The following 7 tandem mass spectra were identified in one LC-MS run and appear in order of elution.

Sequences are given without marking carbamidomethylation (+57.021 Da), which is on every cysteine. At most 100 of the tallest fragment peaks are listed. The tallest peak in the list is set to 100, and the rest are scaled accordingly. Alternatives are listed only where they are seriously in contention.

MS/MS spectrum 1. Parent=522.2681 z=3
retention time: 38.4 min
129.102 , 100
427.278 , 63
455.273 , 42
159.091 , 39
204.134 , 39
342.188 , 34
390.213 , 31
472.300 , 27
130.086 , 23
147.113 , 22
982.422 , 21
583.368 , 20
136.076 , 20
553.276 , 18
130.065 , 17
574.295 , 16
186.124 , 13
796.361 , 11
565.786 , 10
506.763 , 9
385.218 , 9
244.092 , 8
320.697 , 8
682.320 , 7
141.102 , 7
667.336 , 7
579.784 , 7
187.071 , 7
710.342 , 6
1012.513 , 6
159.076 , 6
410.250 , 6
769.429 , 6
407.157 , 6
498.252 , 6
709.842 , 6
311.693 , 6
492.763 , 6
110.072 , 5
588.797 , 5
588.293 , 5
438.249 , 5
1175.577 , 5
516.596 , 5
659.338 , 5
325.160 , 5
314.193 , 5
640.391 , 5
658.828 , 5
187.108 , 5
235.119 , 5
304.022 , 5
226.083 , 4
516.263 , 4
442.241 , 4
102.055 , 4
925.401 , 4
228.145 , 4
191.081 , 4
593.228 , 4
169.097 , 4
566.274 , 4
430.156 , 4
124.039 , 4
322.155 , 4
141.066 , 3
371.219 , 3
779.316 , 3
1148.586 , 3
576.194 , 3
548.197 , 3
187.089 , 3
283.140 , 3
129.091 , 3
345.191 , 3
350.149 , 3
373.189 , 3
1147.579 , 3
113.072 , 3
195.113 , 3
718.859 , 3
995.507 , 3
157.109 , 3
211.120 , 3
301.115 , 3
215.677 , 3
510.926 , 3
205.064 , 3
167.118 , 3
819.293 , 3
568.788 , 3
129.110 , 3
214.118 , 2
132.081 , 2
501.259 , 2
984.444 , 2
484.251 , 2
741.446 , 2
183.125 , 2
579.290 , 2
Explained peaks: imm(E) 102.055, y1-H2O 129.102, y1-NH3 130.086, imm(Y) 136.076, y1 147.113, internal-GE-CO 159.076, imm(W) 159.091, y2-H2O 186.124, internal-GE 187.071, y2-NH3 187.108, y2 204.134, b2-NH3 211.120, internal-EN-H2O 226.083, b2 228.145, internal-EN 244.092, internal-GEN 301.115, b6-H2O^2 311.693, a3 314.193, b6^2 320.697, internal-YW-CO 322.155, b3-NH3 325.160, b3 342.188, internal-YW 350.149, y3-NH3 373.189, b7^2 385.218, y3 390.213, internal-NEY 407.157, a4 427.278, internal-GENE 430.156, b4-NH3 438.249, b8^2 442.241, b4 455.273, b9-NH3^2 498.252, b9^2 506.763, precursor-H2O^3 516.263, precursor-NH3^3 516.596, y4 553.276, b10-H2O^2 579.290, b10-NH3^2 579.784, b5 583.368, b10^2 588.293, b10^2 M+1 588.797, b6 640.391, y5 682.320, b12^2 709.842, b12^2 M+1 710.342, b7 769.429, y6 796.361, y7 925.401, y8 982.422, b9 1012.513, a10 1147.579, a10 M+1 1148.586, b10 1175.577
Possible sequences:
- RANLKGENEYWGK [almost certain]
Backbone bonds with an ion: 11 of 12
Taxon: Helicobacter cinaedi

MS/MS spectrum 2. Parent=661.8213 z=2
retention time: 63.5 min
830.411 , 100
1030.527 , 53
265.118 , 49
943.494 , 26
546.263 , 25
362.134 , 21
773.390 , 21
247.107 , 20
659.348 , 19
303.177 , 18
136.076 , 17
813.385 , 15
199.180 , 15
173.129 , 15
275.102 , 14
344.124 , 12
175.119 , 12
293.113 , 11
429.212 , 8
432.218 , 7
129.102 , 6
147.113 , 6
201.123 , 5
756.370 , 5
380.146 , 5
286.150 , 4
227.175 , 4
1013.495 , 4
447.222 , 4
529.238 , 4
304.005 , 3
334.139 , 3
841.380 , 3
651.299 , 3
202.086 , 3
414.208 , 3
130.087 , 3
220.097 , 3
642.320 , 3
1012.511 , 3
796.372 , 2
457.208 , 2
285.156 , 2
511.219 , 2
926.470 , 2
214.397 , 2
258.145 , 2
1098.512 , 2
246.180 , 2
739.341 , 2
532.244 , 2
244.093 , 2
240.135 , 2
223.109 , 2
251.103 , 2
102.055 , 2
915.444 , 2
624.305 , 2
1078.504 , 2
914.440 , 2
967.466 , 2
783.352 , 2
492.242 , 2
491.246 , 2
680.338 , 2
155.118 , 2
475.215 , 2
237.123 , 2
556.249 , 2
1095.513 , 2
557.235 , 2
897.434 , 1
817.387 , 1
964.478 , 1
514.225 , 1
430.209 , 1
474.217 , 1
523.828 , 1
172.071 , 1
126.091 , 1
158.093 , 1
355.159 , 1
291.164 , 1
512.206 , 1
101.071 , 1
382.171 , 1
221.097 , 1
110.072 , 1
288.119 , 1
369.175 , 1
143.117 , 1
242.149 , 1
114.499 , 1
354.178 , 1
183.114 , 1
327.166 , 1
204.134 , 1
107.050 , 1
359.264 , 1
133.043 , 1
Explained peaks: imm(Q) 101.071, a1 102.055, imm(Y) 136.076, y1-NH3 158.093, internal-GN 172.071, internal-SL-CO 173.129, y1 175.119, internal-SL-H2O 183.114, internal-SL 201.123, internal-YS-CO 223.109, internal-SLG-H2O 240.135, internal-NE 244.093, internal-YS 251.103, internal-SLG 258.145, a2 265.118, b2-H2O 275.102, internal-LGN 285.156, y2-NH3 286.150, b2 293.113, y2 303.177, b3-H2O 362.134, b3 380.146, y3-H2O 414.208, y3 432.218, b4-H2O 475.215, y4-NH3 529.238, b5-H2O 532.244, y4 546.263, y5-NH3 642.320, y5 659.348, y6-NH3 756.370, y6 773.390, y7-NH3 813.385, y7 830.411, y8-NH3 926.470, y8 943.494, y9-H2O 1012.511, y9-NH3 1013.495, y9 1030.527
Possible sequences:
- EYSLGNLNEQR [almost certain]
Backbone bonds with an ion: 9 of 10

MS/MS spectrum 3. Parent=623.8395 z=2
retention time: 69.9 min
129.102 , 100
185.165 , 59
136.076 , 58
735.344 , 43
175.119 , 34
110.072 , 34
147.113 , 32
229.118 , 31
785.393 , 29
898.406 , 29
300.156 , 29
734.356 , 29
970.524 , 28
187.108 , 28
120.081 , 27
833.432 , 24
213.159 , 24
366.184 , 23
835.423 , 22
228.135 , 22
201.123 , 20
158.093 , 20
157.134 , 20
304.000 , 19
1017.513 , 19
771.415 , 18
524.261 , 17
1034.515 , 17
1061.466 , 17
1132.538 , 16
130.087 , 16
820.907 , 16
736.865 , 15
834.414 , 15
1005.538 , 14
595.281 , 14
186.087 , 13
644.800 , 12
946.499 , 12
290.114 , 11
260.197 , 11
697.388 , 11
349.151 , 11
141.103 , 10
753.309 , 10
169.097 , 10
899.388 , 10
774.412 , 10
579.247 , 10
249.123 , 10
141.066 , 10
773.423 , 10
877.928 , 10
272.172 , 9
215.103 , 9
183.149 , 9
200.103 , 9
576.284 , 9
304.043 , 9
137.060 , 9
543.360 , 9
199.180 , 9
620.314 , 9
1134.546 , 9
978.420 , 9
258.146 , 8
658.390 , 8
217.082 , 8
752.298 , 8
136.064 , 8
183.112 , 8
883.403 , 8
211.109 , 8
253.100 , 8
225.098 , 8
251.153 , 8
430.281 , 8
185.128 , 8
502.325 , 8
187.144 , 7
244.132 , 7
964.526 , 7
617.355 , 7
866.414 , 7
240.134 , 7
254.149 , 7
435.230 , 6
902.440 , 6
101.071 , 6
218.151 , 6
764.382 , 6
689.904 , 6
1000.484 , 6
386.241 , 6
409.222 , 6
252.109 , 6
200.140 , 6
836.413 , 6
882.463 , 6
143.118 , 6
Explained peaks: imm(Q) 101.071, y1-H2O 129.102, y1-NH3 130.087, y1 147.113, a2 185.165, b2 213.159, y2 260.197, y4 502.325, y5 617.355, y6 764.382, y7 835.423, y9-CH4SO 970.524, y9 1034.515
Possible sequences:
- LVAQAM(+15.99)DLEIK [highly likely]
Backbone bonds with an ion: 7 of 10
Taxon: Helicobacter cinaedi

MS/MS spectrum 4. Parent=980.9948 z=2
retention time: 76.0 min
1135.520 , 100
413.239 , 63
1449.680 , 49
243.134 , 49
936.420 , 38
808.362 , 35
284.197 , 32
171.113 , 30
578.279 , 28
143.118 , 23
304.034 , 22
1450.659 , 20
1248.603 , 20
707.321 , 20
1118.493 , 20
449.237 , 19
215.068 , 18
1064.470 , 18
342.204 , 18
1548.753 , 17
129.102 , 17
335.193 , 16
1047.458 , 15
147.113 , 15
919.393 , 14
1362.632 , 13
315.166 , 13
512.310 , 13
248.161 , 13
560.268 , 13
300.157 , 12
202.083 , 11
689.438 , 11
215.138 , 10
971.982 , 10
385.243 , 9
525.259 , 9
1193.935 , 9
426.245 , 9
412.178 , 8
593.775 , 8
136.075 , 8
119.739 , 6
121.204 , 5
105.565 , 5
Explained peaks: y1-H2O 129.102, a2 143.118, y1 147.113, b2 171.113, internal-SN 202.083, internal-IE-CO 215.138, internal-IE 243.134, y2 248.161, b3 284.197, internal-SNI 315.166, y3 335.193, internal-VIE 342.204, a4 385.243, b4 413.239, y4 449.237, b5 512.310, y5-H2O 560.268, y5 578.279, y6 707.321, y7 808.362, y8-NH3 919.393, y8 936.420, precursor-H2O^2 971.982, y9-NH3 1047.458, y9 1064.470, y10-NH3 1118.493, y10 1135.520, y11 1248.603, y12 1362.632, y13 1449.680, y14 1548.753
Possible sequences:
- AVIEVSNIAQQTEENSTK [almost certain]
Backbone bonds with an ion: 16 of 17
Taxon: Helicobacter cinaedi

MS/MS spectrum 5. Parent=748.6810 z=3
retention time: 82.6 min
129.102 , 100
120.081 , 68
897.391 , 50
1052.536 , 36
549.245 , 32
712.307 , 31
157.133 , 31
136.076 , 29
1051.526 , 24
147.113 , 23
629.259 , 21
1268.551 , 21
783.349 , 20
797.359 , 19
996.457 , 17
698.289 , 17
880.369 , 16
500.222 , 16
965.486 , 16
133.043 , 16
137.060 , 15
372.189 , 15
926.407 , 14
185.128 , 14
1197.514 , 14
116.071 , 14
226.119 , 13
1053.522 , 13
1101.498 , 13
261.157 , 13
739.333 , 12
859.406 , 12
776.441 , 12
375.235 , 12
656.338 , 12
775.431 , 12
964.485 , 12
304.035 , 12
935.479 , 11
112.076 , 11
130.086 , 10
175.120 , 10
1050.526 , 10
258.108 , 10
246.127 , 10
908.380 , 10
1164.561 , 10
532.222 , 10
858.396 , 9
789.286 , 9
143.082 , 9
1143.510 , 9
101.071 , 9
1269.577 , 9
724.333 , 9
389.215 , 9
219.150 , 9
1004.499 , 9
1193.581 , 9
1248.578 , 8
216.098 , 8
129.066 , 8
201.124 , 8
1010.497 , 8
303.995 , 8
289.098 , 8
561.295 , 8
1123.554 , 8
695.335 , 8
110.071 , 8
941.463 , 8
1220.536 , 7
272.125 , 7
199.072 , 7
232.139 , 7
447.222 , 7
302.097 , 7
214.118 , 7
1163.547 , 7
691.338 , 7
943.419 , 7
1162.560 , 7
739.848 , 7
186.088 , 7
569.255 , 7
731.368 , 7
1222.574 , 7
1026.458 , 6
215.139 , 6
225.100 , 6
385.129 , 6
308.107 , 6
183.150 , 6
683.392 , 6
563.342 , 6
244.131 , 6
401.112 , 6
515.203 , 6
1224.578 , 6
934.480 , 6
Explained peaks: imm(Q) 101.071, imm(F) 120.081, y1-H2O 129.102, y1-NH3 130.086, imm(C(cam)) 133.043, imm(Y) 136.076, y1 147.113, a2 157.133, b2 185.128, y2-NH3 244.131, y2 261.157, y3-NH3 372.189, y3 389.215, y4-NH3 532.222, y4 549.245, internal-PLCEE 629.259, b6 683.392, y5 712.307, y6 783.349, internal-PLCEEC 789.286, y7-NH3 880.369, y7 897.391, b8 941.463, y8 996.457, b9 1101.498, y9 1143.510, b10 1248.578
Possible sequences:
- ALKPLCEECFVNAYCQNK [almost certain]
Backbone bonds with an ion: 12 of 17
Taxon: Helicobacter cinaedi

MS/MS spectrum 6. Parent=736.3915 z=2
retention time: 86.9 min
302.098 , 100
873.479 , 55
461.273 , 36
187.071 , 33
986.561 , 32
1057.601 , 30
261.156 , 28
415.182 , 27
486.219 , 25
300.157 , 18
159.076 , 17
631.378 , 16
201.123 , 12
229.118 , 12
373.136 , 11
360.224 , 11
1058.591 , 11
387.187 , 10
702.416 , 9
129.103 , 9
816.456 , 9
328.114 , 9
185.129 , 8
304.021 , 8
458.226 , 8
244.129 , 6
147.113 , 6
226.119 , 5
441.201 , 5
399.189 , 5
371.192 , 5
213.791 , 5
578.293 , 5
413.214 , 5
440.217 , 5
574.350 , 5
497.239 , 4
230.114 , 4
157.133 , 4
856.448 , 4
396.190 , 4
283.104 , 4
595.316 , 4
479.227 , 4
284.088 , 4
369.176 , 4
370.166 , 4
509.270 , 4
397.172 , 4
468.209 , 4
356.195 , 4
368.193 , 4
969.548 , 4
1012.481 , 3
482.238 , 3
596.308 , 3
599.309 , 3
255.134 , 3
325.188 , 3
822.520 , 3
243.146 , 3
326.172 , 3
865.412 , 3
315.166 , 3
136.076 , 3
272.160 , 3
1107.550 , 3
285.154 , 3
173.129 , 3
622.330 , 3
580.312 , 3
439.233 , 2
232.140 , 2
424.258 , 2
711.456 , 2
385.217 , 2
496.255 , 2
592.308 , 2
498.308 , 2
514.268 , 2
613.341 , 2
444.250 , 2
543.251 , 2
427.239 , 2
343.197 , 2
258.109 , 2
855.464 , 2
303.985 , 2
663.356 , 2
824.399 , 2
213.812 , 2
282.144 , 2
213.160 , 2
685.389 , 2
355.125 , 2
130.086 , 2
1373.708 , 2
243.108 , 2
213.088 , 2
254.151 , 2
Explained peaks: y1-H2O 129.103, y1-NH3 130.086, y1 147.113, internal-LA-CO 157.133, a2 159.076, internal-TV-CO 173.129, internal-LA 185.129, b2 187.071, internal-TV 201.123, internal-DL 229.118, internal-GNA 243.108, y2-H2O 243.146, y2-NH3 244.129, internal-GIT-H2O 254.151, y2 261.156, internal-GIT 272.160, b3-H2O 284.088, internal-LGN 285.154, internal-ADL 300.157, b3 302.098, internal-TVN 315.166, y3-NH3 343.197, internal-ALGN 356.195, y3 360.224, internal-ADLA 371.192, a4 387.187, b4-H2O 397.172, b4 415.182, y4-NH3 444.250, a5 458.226, y4 461.273, b5-H2O 468.209, b5 486.219, y5 574.350, b6 599.309, y6 631.378, y7-NH3 685.389, y7 702.416, y8 816.456, y9-H2O 855.464, y9-NH3 856.448, y9 873.479, y10 986.561, y11 1057.601
Possible sequences:
- DADLALGNAGITVNK [almost certain]
Backbone bonds with an ion: 13 of 14
Taxon: Helicobacter cinaedi

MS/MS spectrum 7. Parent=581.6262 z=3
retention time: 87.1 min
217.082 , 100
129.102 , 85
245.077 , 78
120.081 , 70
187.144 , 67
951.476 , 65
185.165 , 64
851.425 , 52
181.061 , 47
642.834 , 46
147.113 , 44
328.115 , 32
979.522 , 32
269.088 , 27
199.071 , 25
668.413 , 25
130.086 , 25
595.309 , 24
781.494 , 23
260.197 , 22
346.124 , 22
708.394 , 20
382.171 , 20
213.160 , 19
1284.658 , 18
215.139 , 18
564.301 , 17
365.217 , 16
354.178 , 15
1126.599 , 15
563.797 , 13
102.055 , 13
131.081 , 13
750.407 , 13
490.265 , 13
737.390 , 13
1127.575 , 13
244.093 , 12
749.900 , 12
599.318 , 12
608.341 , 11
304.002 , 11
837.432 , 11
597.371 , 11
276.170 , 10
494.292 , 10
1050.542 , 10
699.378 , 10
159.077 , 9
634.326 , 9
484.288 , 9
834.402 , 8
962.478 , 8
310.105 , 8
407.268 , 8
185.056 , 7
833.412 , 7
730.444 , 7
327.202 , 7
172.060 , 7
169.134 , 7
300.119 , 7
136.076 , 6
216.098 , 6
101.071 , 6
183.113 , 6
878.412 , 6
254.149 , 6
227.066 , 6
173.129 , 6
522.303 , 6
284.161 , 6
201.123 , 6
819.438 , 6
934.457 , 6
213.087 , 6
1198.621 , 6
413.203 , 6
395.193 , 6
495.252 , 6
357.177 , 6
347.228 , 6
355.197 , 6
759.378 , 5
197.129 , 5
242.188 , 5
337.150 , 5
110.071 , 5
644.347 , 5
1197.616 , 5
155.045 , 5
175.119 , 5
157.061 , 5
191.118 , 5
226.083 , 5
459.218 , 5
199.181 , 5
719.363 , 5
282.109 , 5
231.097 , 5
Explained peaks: imm(E) 102.055, imm(F) 120.081, y1-H2O 129.102, y1-NH3 130.086, internal-SA-CO 131.081, y1 147.113, internal-SA 159.077, internal-IS-CO 173.129, internal-IS-H2O 183.113, internal-TI-CO 187.144, internal-TI-H2O 197.129, internal-IS 201.123, internal-ET-H2O 213.087, internal-TI 215.139, internal-NE-CO 216.098, a2 217.082, internal-NE-H2O 226.083, b2-H2O 227.066, internal-ET 231.097, y2-H2O 242.188, internal-NE 244.093, b2 245.077, y2 260.197, internal-FK 276.170, b3-H2O 328.115, b3 346.124, y3 407.268, y8^2 490.265, y9^2 563.797, y9^2 M+1 564.301, y10^2 599.318, y5 608.341, y11-NH3^2 634.326, y11^2 642.834, y12^2 699.378, y6 737.390, y13^2 749.900, y13^2 M+1 750.407, y7-H2O 833.412, y7-NH3 834.402, y7 851.425, y8 979.522, y9 1126.599, y11 1284.658
Possible sequences:
- DETISAFKNENSFLK [almost certain]
Backbone bonds with an ion: 12 of 14
Taxon: Helicobacter cinaedi

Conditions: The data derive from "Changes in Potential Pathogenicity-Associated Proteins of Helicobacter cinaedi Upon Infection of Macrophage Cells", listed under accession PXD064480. Organism(s): Helicobacter cinaedi CCUG 18818 = ATCC BAA-847. The sample: strain: ATCC BAA-847. The digesting enzyme was trypsin. Data acquired on Q Exactive HF.